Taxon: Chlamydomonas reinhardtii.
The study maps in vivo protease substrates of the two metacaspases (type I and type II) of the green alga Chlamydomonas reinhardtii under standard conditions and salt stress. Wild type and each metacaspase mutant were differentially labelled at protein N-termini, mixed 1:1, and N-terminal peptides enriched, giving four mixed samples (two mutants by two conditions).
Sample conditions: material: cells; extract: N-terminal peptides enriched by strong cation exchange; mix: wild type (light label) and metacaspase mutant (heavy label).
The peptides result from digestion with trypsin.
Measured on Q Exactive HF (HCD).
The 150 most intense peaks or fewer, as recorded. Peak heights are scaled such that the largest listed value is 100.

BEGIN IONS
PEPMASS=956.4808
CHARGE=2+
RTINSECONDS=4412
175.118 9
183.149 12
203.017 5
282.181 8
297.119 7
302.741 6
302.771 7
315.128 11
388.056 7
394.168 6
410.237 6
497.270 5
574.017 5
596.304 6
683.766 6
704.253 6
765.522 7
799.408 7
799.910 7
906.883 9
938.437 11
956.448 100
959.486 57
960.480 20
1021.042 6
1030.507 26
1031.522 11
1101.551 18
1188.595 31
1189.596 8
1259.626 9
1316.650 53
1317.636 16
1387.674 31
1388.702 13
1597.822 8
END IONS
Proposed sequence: EGQPLAGASAAPASGTSGGGLR - 90%
Modifications: none; Intensity explained: 56%; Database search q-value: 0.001; Protein match: Transcription elongation factor (CHLRE_09g386350v5, A8J1C2); Taxon: Chlamydomonas reinhardtii; Neutral mass: 1910.947 Da
Identified fragments: y1 = 175.118, internal PLA = 282.181, b3-18 = 297.119, b3 = 315.128, b4-18 = 394.168, internal QPLA = 410.237, internal PLAGAS = 497.270, b6 = 596.304, y19^2 = 799.408, y19^2+i = 799.910, y11 = 959.486, y12 = 1030.507, y13 = 1101.551, y14 = 1188.595, y14+i = 1189.596, y15 = 1259.626, y16 = 1316.650, y17 = 1387.674, y19 = 1597.822